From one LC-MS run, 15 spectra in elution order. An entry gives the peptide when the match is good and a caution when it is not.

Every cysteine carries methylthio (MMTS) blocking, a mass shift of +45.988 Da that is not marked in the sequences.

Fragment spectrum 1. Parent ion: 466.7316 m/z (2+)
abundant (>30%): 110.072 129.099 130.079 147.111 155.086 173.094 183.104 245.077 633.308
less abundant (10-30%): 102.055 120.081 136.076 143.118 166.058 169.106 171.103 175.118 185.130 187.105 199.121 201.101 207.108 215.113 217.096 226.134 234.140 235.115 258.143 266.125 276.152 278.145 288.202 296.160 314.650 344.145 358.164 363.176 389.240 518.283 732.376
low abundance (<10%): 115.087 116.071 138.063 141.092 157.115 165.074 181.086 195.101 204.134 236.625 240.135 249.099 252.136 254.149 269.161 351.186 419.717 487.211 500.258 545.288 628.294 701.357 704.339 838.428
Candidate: EAVDELEK
How sure: 95%
Ion assignments: 633.31 = y5, 147.11 = y1, 173.09 = a2, 258.14 = y2-H2O, 102.06 = a1, 276.15 = y2, 732.38 = y6, 389.24 = y3, 518.28 = y4, 358.16 = internal DEL, 344.15 = internal VDE

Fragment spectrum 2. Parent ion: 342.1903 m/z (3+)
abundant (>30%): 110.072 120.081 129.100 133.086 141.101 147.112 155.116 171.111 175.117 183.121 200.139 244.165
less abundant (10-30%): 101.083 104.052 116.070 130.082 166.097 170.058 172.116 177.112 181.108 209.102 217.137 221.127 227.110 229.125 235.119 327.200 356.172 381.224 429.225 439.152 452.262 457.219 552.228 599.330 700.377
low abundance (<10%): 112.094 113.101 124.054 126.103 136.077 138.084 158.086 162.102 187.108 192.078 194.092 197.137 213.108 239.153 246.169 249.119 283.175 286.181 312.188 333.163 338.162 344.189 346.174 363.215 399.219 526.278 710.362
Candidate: NIPTFAHPK
How sure: 99%
Ion assignments: 200.14 = a2, 110.07 = immonium H, 244.17 = y2, 120.08 = immonium F, 147.11 = y1, 700.38 = y6, 356.17 = internal FAH, 599.33 = y5, 457.22 = internal TFAH, 452.26 = y4, 381.22 = y3, 399.22 = y7(2+), 363.22 = y3-H2O, 346.17 = internal PTF

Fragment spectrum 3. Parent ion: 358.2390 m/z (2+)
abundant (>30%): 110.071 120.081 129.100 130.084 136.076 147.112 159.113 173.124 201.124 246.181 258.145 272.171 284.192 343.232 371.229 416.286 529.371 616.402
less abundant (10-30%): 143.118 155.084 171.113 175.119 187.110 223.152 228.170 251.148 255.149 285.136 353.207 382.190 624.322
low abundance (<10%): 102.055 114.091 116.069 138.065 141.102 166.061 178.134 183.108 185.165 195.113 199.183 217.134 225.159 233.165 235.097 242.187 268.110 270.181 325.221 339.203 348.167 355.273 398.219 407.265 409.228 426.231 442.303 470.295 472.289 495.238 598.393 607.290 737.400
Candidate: VSLGLVK
How sure: 85%
Next best: something unlisted, probability 15%
Ion assignments: 616.40 = y6, 258.15 = internal SLG, 147.11 = y1, 246.18 = y2, 416.29 = y4, 159.11 = a2, 529.37 = y5, 130.08 = y1-NH3, 371.23 = internal SLGL, 187.11 = b2, 228.17 = y2-H2O, 270.18 = internal GLV, 470.30 = b5, 442.30 = a5, 598.39 = y6-H2O, 339.20 = b4-H2O

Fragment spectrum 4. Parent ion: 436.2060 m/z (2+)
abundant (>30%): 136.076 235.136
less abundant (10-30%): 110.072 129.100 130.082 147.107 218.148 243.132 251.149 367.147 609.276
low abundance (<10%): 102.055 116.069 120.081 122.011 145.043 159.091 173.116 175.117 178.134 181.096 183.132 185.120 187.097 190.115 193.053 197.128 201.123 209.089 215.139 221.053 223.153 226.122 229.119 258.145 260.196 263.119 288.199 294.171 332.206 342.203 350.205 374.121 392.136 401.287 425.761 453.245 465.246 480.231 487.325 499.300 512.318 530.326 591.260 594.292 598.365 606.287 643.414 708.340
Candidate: YVELCAK
How sure: 90%
Ion assignments: 136.08 = immonium Y, 367.15 = y3, 609.28 = y5, 218.15 = y2, 480.23 = y4, 708.34 = y6, 102.06 = immonium E, 591.26 = y5-H2O, 201.12 = y2-NH3, 342.20 = internal VEL

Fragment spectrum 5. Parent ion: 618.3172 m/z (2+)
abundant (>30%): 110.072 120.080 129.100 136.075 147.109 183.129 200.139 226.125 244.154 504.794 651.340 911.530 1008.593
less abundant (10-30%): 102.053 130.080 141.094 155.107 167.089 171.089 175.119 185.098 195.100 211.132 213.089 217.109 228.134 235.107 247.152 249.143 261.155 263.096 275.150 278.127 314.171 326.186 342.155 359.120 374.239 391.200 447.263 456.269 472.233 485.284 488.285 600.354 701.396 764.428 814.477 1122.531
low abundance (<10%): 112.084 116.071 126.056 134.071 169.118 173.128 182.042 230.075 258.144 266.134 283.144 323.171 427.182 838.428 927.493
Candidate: INDELYNINK
How sure: 95%
Ion assignments: 136.08 = immonium Y, 200.14 = a2, 651.34 = y5, 228.13 = b2, 261.16 = y2, 488.29 = y4, 764.43 = y6, 374.24 = y3, 102.05 = immonium E, 1122.53 = y9

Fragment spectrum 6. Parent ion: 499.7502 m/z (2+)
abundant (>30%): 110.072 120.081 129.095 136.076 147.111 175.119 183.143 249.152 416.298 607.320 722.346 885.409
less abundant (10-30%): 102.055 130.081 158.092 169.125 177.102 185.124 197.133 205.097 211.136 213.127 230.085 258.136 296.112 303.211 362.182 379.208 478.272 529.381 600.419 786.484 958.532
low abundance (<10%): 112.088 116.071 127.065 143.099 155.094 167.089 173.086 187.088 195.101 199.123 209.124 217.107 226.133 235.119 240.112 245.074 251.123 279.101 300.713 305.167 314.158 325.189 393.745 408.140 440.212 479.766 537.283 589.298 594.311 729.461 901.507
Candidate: IYDEVGFR
How sure: 98%
Ion assignments: 136.08 = immonium Y, 722.35 = y6, 885.41 = y7, 175.12 = y1, 120.08 = immonium F, 607.32 = y5, 478.27 = y4, 102.06 = immonium E, 379.21 = y3, 158.09 = y1-NH3, 362.18 = y3-NH3, 408.14 = internal YDE, 112.09 = immonium R-NH3

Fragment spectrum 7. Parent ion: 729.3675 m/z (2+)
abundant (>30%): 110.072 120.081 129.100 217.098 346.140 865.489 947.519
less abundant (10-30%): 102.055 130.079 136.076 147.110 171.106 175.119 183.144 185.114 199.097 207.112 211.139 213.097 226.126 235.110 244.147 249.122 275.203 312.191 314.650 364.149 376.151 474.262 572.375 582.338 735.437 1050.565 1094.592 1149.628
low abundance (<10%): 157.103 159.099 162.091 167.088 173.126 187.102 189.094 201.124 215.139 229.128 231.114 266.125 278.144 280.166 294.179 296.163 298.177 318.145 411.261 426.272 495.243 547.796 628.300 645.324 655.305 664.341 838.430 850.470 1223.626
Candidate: no peptide assigned

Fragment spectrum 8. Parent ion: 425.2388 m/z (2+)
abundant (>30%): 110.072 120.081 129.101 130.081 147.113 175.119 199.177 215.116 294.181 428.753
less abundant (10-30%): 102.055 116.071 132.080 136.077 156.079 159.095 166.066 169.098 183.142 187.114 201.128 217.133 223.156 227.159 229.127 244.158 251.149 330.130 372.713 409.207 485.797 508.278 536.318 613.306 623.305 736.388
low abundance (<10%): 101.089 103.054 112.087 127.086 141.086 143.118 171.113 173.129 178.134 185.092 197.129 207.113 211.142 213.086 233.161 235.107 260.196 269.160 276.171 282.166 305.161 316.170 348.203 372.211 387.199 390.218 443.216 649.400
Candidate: ILDVDFK
How sure: 95%
Ion assignments: 120.08 = immonium F, 129.10 = y1-H2O, 294.18 = y2, 147.11 = y1, 623.31 = y5, 736.39 = y6, 330.13 = internal DVD, 508.28 = y4, 409.21 = y3, 443.22 = internal LDVD, 276.17 = y2-H2O

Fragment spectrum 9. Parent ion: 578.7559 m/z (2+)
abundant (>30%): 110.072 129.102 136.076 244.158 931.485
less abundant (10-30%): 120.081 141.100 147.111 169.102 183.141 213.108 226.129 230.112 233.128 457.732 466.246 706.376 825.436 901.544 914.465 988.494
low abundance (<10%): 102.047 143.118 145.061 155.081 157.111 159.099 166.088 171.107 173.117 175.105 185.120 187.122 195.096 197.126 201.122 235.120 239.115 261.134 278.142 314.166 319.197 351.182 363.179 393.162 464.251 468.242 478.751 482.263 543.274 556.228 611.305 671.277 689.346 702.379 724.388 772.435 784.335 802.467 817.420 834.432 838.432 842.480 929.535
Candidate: SGVEIDYCPK
How sure: 55%
Next best: something unlisted, probability 45%
Ion assignments: 129.10 = y1-H2O, 136.08 = immonium Y, 147.11 = y1, 784.34 = y6, 393.16 = y3, 145.06 = b2, 556.23 = y4, 468.24 = b5-H2O

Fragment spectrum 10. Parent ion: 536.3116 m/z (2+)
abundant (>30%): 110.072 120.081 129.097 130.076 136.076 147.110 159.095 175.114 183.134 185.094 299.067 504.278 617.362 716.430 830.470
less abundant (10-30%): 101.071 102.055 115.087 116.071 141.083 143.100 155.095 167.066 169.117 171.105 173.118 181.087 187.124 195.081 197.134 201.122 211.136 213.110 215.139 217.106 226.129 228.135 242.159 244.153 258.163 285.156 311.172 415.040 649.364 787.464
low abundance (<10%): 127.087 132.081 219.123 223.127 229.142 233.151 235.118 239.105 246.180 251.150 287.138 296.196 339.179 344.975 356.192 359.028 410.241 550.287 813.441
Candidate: AGLNVLSLER
How sure: 90%
Ion assignments: 617.36 = y5, 830.47 = y7, 504.28 = y4, 716.43 = y6, 102.06 = immonium E, 101.07 = a2, 356.19 = b4, 813.44 = y7-NH3, 287.14 = y2-NH3

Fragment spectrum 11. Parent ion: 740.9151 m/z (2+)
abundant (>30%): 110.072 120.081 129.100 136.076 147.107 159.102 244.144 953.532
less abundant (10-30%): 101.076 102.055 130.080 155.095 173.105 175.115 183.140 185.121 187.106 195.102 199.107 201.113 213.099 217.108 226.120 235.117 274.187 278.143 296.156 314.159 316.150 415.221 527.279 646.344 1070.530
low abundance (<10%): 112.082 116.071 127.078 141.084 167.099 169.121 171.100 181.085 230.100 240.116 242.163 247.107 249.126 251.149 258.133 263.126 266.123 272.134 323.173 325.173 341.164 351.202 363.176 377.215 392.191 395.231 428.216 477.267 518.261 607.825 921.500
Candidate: SVEVLPPLPDTVSK
How sure: 50%
Next best: something unlisted, probability 50%
Ion assignments: 953.53 = y9, 187.11 = b2, 316.15 = b3, 102.06 = immonium E, 415.22 = b4, 646.34 = y6, 477.27 = y9(2+)

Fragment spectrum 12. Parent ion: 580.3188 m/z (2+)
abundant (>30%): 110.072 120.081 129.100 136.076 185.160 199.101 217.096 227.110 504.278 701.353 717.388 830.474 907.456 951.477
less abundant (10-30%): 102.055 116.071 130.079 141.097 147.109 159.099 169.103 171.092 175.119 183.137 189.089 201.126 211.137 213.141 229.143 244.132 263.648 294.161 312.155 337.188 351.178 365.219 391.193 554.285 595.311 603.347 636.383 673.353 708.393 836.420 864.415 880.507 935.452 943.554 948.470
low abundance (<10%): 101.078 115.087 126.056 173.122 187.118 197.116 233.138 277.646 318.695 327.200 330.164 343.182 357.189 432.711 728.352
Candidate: ESLINVLSER
How sure: 99%
Ion assignments: 717.39 = y6, 830.47 = y7, 504.28 = y4, 175.12 = y1, 603.35 = y5, 312.16 = b3-H2O, 391.19 = y3, 102.06 = a1, 189.09 = a2, 943.55 = y8, 330.16 = b3, 327.20 = internal INV

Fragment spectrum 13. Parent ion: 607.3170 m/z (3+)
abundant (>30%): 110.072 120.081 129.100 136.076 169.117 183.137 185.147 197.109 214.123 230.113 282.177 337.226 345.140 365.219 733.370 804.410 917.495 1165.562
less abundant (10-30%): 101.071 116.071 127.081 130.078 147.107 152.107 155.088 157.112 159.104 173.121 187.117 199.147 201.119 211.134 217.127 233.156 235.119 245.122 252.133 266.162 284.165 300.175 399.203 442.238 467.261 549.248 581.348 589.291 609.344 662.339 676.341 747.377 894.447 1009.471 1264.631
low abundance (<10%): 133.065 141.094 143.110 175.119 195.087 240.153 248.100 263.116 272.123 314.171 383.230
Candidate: VNLTQVGVDFASFSAHK
How sure: 90%
Ion assignments: 120.08 = immonium F, 110.07 = immonium H, 129.10 = y1-H2O, 1165.56 = y11, 1009.47 = y9, 676.34 = y6, 747.38 = y7, 101.07 = immonium Q, 894.45 = y8, 442.24 = y4, 266.16 = y2-H2O, 1264.63 = y12, 272.12 = internal GVD

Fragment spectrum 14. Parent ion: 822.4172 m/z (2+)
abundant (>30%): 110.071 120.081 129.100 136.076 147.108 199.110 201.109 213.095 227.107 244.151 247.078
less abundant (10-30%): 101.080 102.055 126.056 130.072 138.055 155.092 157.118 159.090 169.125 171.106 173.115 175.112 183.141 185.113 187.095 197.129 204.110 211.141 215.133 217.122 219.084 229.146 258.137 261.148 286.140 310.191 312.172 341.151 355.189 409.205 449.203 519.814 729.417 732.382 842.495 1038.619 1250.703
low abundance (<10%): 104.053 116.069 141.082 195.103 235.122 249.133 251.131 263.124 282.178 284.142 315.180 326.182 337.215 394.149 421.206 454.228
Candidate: MDFPDPVISVAVEPK
How sure: 40%
Next best: something unlisted, probability 60%
Ion assignments: 120.08 = immonium F, 247.08 = b2, 1038.62 = y10, 1250.70 = y12, 842.50 = y8, 729.42 = y7, 519.81 = y10(2+), 219.08 = a2, 102.06 = immonium E, 104.05 = immonium M, 394.15 = b3

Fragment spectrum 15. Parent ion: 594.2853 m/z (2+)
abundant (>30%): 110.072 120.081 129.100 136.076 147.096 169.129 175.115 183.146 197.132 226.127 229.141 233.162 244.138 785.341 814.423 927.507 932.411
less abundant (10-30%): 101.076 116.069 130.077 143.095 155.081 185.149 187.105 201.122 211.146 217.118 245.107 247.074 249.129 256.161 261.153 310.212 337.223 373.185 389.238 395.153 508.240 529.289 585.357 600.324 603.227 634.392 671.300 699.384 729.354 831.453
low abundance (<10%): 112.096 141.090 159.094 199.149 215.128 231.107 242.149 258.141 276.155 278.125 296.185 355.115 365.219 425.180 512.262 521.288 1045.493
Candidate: AAIFNYICAR
How sure: 50%
Next best: AALFNYICAR, probability 50%
Ion assignments (first sequence): 120.08 = immonium F, 932.41 = y7, 785.34 = y6, 136.08 = immonium Y, 671.30 = y5, 508.24 = y4, 395.15 = y3, 1045.49 = y8, 425.18 = internal FNY

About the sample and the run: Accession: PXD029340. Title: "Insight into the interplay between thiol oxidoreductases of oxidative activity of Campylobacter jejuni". The sample originates from Campylobacter jejuni subsp. jejuni 81116. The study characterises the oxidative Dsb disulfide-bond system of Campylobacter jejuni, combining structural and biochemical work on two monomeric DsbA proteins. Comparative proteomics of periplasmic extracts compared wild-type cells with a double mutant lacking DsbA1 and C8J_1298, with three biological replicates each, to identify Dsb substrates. Conditions of this sample: strain: 81116; genome: CP000814; material: cells; extract: periplasmic proteins (osmotic shock, TCA precipitation); medium: BHI with 5% fetal bovine serum; time: 16-18 h; setting: microaerobic, 37 °C. The proteins had been digested by trypsin. Measured on Q Exactive.